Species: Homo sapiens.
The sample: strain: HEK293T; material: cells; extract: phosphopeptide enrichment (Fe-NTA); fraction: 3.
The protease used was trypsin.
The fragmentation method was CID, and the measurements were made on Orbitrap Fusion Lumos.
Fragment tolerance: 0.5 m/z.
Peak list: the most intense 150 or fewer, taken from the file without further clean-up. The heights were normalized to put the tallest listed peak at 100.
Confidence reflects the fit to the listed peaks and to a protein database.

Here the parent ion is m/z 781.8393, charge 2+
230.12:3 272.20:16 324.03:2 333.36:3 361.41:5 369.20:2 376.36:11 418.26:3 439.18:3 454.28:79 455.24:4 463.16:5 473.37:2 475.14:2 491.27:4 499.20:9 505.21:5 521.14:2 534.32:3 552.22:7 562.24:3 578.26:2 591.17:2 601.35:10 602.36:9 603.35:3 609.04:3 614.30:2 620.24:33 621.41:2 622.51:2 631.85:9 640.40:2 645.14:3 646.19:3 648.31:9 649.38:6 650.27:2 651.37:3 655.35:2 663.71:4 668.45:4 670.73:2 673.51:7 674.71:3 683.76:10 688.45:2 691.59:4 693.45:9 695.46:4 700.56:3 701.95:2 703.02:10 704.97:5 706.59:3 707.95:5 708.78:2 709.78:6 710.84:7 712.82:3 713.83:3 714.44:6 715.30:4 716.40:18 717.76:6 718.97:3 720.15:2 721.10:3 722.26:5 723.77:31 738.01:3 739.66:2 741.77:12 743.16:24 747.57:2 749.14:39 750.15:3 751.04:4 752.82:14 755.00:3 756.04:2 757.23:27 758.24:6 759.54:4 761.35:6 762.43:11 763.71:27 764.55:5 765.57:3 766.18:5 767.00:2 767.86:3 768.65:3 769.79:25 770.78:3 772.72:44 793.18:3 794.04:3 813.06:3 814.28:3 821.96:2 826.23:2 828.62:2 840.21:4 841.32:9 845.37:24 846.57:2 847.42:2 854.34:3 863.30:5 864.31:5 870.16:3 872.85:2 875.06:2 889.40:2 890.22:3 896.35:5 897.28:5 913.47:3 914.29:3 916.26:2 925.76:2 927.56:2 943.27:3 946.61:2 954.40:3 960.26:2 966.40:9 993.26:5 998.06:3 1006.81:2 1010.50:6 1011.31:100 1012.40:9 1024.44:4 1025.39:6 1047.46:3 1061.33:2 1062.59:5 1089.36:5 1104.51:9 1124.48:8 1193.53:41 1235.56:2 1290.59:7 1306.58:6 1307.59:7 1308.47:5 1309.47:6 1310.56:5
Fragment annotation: 272.20 -> y2; 439.18 -> y3; 552.22 -> y4; 814.28 -> y6; 943.27 -> y7; 418.26 -> b2; 505.21 -> b3; 620.24 -> b4; 749.14 -> b5; 896.35 -> b6; 1011.31 -> b7; 1124.48 -> b8; 454.28 -> y4-H3PO4; 716.40 -> y6-H3PO4; 845.37 -> y7-H3PO4; 1047.46 -> y9-H3PO4; 1104.51 -> y10-H3PO4; 1193.53 -> b9-H3PO4; 1290.59 -> b10-H3PO4; 772.72 -> p-H2O^2; 455.24 -> y4-H3PO4 13C; 621.41 -> b4 13C; 750.15 -> b5 13C; 846.57 -> y7-H3PO4 13C; 1012.40 -> b7 13C
First choice: [TMT6plex]-MGSDEFDIS[Phospho]PR, 99%
Mods: a TMT 6/10/11-plex tag on the N-terminus and phosphorylation on S9; Chemical formula: C60[13C]4H101N15[15N]O25PS; Error: -3.0 ppm; Intensity explained: 42%; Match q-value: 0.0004; Species: Homo sapiens; Order not shown by the fragments: M1-G2, P10-R11